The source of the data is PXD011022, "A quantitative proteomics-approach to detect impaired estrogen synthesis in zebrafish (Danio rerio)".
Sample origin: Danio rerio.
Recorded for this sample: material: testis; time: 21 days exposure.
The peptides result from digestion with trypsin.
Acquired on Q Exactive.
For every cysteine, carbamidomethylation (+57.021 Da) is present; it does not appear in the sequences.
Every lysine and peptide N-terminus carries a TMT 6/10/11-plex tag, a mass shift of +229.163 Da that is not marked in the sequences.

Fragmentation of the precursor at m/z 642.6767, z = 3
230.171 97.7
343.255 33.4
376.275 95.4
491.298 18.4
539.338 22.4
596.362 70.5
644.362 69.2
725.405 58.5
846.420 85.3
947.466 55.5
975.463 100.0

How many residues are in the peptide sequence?
It has 12 residues.

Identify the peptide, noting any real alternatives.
{"IWDSDELLEGYK": 0.99}

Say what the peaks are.
tag ion	230.171
b1	343.255
y1	376.275
y2	539.338
y3	596.362
b3	644.362
y4	725.405
b5	846.420
a6	947.466
b6	975.463

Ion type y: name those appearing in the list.
y1, y2, y3 and y4.

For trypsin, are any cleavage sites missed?
No missed cleavages.